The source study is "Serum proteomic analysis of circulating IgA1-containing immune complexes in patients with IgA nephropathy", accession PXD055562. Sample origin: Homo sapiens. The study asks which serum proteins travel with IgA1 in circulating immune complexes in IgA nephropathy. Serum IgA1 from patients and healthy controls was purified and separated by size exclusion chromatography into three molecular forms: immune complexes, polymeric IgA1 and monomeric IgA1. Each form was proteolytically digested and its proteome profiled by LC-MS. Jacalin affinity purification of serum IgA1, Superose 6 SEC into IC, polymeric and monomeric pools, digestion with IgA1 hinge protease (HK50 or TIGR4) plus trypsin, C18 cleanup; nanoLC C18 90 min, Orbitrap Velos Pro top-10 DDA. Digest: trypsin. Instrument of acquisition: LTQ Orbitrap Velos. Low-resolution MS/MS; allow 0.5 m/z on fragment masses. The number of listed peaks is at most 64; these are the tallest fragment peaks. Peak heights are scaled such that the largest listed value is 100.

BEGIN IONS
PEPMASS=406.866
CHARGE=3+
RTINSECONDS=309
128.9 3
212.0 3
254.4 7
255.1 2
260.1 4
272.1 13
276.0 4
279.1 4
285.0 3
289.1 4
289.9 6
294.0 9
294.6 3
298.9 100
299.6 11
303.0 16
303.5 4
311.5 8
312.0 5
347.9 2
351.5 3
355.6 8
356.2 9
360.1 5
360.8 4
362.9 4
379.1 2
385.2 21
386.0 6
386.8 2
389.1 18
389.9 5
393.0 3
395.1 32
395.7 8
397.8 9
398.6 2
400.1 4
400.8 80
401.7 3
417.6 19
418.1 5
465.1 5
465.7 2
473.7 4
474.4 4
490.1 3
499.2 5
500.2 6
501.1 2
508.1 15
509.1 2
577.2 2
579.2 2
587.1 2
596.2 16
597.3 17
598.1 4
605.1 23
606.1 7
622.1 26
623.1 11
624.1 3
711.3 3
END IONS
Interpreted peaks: no ion series assigned
Peptide call: none found